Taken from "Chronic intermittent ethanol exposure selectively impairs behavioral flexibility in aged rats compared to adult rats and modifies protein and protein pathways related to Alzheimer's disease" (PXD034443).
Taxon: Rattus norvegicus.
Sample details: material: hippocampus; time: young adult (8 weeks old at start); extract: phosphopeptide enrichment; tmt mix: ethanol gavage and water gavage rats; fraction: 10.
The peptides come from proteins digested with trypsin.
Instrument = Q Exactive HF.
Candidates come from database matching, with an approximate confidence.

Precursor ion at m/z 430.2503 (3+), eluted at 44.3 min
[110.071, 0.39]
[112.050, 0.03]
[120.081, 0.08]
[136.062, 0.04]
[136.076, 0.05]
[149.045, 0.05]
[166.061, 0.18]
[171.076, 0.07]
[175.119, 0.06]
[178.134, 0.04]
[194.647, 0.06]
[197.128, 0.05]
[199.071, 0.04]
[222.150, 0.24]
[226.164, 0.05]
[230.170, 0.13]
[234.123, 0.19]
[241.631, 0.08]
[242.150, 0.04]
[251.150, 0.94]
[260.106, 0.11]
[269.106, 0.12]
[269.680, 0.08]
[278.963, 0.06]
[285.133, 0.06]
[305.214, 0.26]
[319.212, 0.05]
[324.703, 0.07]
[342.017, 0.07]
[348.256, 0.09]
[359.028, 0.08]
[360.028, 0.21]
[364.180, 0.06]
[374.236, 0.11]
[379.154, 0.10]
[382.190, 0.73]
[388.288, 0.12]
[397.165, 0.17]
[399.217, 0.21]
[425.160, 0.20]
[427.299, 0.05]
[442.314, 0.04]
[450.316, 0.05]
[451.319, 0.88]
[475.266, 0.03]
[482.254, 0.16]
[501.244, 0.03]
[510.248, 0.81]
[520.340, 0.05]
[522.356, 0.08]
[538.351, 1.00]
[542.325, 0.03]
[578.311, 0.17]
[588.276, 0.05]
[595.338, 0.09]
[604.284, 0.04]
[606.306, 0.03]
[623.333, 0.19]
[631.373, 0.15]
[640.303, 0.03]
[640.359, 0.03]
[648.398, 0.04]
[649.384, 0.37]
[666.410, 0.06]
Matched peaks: 538.351 = y2, 251.150 = b2, 451.319 = y1, 510.248 = b4, 382.190 = b3, 110.071 = immonium H, 649.384 = y3-17, 305.214 = cleaved tag, 623.333 = b5, 397.165 = int HMQ, 482.254 = a4, 269.106 = int HM, 260.106 = int MQ, 595.338 = a5, 269.680 = y2^2, 324.703 = y3-18^2, 364.180 = b3-18, 666.410 = y3, 226.164 = y1^2, 520.340 = y2-18, 242.150 = int QL, 648.398 = y3-18, 606.306 = b5-17, 501.244 = int MQLQ
Match: LHMQLQSK(tmtpro) (confidence 0.99)
Modifications: a TMTpro tag on K8 | Chemical formula: C50[13C]7H98N14[15N]2O15S | Calculated monoisotopic mass: 1287.7294 Da | Precursor mass error: -0.2 ppm | Share of listed intensity explained: 66% | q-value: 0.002 | From protein: Beta-soluble NSF attachment protein (Napb, P85969) | Protein positions: 71-78 | Neutral mass: 1287.729 Da | Residues whose order the peaks leave open: L1-H2